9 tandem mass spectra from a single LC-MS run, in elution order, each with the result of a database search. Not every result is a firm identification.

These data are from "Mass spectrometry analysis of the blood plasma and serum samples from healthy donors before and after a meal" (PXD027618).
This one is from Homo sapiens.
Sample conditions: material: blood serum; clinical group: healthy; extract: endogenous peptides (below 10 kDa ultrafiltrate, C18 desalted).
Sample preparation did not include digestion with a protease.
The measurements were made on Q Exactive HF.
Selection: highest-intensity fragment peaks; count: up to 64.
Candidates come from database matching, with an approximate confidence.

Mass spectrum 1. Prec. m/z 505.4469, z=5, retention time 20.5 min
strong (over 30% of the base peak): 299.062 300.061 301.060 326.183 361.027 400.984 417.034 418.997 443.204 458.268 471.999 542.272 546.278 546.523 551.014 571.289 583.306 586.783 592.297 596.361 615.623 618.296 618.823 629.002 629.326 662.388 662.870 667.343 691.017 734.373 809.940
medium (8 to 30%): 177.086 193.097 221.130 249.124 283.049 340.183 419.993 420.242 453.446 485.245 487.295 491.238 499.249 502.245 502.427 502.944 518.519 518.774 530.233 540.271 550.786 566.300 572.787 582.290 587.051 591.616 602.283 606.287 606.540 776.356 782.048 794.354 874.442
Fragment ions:
618.296 y11 2+
542.272 y15 3+
571.289 b12 2+
615.623 y17 3+
177.086 y2
606.287 b18 3+
340.183 b7 2+
Leading candidate: TGPKASHGYGGKFGVEQDRMDKSA
Estimated probability: 90%
Explained intensity: 12%; Observed mass: 2522.198 Da

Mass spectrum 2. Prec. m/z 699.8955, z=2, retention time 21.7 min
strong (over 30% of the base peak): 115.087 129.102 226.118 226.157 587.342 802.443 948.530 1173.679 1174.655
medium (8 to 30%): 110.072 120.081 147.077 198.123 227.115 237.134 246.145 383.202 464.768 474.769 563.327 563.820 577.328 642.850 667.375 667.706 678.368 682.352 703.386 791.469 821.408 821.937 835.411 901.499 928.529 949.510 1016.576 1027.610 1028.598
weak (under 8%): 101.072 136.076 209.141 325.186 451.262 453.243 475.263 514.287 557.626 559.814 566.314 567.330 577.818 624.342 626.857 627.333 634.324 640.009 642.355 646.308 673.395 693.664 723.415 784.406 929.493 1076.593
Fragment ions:
226.118 b2
948.530 y8
1173.679 y10
226.157 internal PK
587.342 y10 2+
198.123 a2
110.072 imm H
577.328 b10 2+
474.769 y8 2+
383.202 y3
703.386 internal PQVQLH
1016.576 b9
237.134 internal HV
246.145 y2
147.077 y1
642.850 y11-NH3 2+
626.857 b11 2+
451.262 b4
624.342 y5
723.415 y6
325.186 internal PQV
101.072 imm Q
453.243 internal PQVQ
209.141 internal HV-CO
Leading candidate: PQPKPQVQLHVQ
Estimated probability: 99%
Explained intensity: 53%; Observed mass: 1397.776 Da

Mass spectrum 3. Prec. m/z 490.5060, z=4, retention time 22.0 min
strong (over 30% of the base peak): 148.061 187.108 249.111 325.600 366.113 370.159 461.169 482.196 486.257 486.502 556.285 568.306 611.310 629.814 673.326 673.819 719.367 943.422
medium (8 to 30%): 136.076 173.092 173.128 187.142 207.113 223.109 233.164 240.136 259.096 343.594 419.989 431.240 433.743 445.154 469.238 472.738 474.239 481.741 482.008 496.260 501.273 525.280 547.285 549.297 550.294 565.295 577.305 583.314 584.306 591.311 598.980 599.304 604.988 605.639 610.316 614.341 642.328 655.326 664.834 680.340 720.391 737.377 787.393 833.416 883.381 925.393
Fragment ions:
673.326 y11 2+
486.257 b4
148.061 y1
370.159 b3-NH3
556.285 y9 2+
629.814 y10 2+
249.111 y2
737.377 y12 2+
614.341 b5
481.741 b8-NH3 2+
240.136 b2-H2O
547.285 y9-H2O 2+
469.238 b4-NH3
Leading candidate: KEEVKSFMDRKKGFTE
Estimated probability: 90%
Explained intensity: 29%; Observed mass: 1957.995 Da

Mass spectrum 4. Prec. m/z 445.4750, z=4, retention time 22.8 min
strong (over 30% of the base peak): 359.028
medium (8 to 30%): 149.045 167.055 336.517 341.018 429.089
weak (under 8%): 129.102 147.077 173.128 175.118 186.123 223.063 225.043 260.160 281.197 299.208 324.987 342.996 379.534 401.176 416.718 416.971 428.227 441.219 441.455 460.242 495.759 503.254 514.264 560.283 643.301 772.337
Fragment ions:
336.517 y7 3+
416.718 y12 4+
416.971 y12 4+ iso1
441.219 precursor-NH3 4+
379.534 y8 3+
772.337 b6
175.118 y1
401.176 b3
495.759 y7-NH3 2+
560.283 y8-NH3 2+
514.264 b4
503.254 y11 3+
643.301 b5
460.242 y10 3+
Leading candidate: DRELEEYRREVER
Estimated probability: 90%
Explained intensity: 16%; Observed mass: 1777.871 Da

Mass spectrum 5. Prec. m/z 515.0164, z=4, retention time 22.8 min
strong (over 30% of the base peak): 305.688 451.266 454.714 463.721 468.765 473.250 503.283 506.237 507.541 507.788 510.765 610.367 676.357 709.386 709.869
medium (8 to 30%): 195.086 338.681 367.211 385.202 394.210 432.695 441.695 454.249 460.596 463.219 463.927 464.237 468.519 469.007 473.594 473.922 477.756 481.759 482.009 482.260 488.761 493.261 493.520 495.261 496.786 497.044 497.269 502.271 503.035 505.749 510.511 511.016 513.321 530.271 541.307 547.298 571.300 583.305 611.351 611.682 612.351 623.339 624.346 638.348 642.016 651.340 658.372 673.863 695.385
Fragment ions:
510.765 precursor-NH3 4+
511.016 precursor-NH3 4+ iso1
658.372 b5
530.271 b4
510.511 precursor-H2O 4+
651.340 b16 3+
495.261 y5
367.211 b3
583.305 b14 3+
394.210 b6 2+
488.761 y9-H2O 2+
623.339 y6
385.202 b6-H2O 2+
571.300 y10 2+
Leading candidate: [-17.0265]-QVRYKEEFEKNKGKGFS
Estimated probability: 99%
Explained intensity: 18%; Observed mass: 2056.036 Da

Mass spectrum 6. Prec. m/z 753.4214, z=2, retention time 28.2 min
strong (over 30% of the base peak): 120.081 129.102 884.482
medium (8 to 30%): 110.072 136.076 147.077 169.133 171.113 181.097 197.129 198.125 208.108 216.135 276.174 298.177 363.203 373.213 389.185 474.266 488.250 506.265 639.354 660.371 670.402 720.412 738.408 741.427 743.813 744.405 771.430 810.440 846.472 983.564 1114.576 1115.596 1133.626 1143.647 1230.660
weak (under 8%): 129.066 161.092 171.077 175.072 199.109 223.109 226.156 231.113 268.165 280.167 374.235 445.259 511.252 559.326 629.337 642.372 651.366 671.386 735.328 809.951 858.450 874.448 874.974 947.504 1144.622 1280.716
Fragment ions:
120.081 imm F
373.213 y4
744.405 precursor-H2O 2+
1133.626 b10
363.203 b3
660.371 b6
276.174 b2
846.472 y8
1230.660 y12
298.177 internal PVT
1143.647 y11
474.266 y9 2+
642.372 b6-H2O
947.504 y9
268.165 internal PVA
559.326 b5
280.167 internal PVT-H2O
Leading candidate: KFSPVTPKFTPVAS
Estimated probability: 90%
Explained intensity: 26%; Observed mass: 1504.828 Da

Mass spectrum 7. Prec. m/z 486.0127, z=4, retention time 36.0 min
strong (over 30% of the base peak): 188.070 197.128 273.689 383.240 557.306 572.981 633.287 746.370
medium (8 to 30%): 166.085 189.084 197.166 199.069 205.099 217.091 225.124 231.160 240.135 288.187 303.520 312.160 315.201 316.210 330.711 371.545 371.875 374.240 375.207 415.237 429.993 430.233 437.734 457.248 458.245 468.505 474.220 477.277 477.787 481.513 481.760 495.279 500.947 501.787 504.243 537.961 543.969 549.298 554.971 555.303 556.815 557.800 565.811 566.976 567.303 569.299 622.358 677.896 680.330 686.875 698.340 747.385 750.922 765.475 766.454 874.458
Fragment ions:
197.128 a2
572.981 y14 3+
633.287 y5
746.370 y6
557.306 y9-NH3 2+
698.340 b6
500.947 y12 3+
556.815 y9-H2O 2+
504.243 y4
874.458 y7
686.875 y11 2+
501.787 y8 2+
622.358 y10 2+
565.811 y9 2+
481.760 precursor-NH3 4+
750.922 y12 2+
437.734 y7 2+
415.237 y10 3+
543.969 y13 3+
474.220 internal SEKE
481.513 precursor-H2O 4+
225.124 b2
312.160 b3
458.245 y11 3+
569.299 b5
680.330 b6-H2O
Leading candidate: [-17.0265]-QLSEKEIQKKIEEERA
Estimated probability: 99%
Explained intensity: 50%; Observed mass: 1940.022 Da

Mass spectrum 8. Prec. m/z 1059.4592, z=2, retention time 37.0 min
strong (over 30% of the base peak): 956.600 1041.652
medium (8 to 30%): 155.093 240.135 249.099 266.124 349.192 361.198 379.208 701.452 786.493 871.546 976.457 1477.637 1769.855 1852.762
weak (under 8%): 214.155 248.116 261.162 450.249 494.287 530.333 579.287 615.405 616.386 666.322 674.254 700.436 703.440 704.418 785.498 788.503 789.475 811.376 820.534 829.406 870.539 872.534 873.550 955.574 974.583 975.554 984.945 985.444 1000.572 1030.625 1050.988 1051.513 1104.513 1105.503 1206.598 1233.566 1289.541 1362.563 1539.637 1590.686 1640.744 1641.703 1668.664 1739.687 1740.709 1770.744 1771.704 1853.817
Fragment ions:
266.124 b2
976.457 b8
349.192 y3
249.099 b2-NH3
379.208 b3
1477.637 b12
1852.762 y15
361.198 b3-H2O
579.287 b5
450.249 b4
985.444 b16 2+ iso1
1104.513 b9
1233.566 b10
1739.687 y14
1668.664 y13
248.116 b2-H2O
1539.637 y12
811.376 b7-H2O
1289.541 y10
984.945 b16 2+
666.322 b6
Leading candidate: HQIAESYFQEEDYEKAM
Estimated probability: 99%
Explained intensity: 32%; Observed mass: 2116.904 Da

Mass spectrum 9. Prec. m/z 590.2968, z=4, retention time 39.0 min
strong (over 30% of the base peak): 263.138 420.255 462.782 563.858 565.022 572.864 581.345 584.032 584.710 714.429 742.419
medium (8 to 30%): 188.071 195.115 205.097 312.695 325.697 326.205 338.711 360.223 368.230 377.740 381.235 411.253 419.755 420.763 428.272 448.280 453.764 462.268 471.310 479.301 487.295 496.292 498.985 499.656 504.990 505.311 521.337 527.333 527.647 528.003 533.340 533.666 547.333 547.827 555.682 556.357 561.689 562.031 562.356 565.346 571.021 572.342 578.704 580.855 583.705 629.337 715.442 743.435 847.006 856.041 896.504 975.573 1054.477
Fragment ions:
742.419 b7
263.138 y2
714.429 a7
629.337 b6
1054.477 y9
896.504 b9
Leading candidate: SSRQLGLPGPPDVPDHAAYHPF
Estimated probability: 60%
Observed mass: 2357.158 Da